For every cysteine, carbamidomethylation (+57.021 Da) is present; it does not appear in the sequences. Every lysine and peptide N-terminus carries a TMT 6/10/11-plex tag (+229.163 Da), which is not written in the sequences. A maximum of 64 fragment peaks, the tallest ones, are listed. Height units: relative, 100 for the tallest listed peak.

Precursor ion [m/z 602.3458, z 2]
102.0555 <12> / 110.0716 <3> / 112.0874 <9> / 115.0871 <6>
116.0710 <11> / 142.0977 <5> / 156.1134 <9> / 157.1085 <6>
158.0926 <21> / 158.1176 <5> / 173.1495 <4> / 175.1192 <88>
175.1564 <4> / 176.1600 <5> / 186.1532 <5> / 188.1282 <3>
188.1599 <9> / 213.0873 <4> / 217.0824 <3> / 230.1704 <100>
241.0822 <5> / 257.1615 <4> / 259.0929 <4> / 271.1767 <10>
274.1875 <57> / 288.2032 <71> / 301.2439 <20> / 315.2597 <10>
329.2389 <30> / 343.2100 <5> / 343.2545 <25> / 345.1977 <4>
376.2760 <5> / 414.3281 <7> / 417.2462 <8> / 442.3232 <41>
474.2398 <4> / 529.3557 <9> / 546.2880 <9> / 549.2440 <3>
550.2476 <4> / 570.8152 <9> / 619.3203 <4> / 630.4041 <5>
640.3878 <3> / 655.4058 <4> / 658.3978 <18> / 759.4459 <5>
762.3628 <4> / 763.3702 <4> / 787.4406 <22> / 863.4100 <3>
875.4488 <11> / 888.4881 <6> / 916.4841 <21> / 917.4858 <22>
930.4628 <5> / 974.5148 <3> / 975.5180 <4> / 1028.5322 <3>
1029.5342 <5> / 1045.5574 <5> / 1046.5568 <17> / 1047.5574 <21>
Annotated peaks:
102.0555: E immonium
112.0874: R-NH3 immonium
157.1085: y1-H2O
158.0926: y1-NH3
175.1192: y1
217.0824: int SE
230.1704: intact tag
241.0822: int EE-H2O
259.0929: int EE
271.1767: y2-NH3
288.2032: y2
301.2439: a1
329.2389: b1
414.3281: a2
417.2462: y3
442.3232: b2
529.3557: b3
546.2880: y4
630.4041: a4
640.3878: b4-H2O
658.3978: b4
759.4459: a5
762.3628: y6
787.4406: b5
875.4488: y7
888.4881: a6
916.4841: b6
917.4858: b6 isotope
Suggested sequence: VLSEEEIR 0.99
Elemental formula: C49[13C]4H91N12[15N]O18; Protein: Pentraxin-related protein PTX3 (Ptx3, P48759); Protein positions: 342-349; Precursor neutral mass: 1202.677 Da; Order not fixed by the main ion series: none

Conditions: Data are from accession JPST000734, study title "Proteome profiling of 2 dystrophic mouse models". The sample was taken from Mus musculus. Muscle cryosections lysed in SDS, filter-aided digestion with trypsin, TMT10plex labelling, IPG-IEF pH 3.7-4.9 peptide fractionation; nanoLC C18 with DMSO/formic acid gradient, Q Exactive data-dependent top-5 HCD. Protein cleavage by trypsin. MS instrument: Q Exactive | fragmentation: HCD.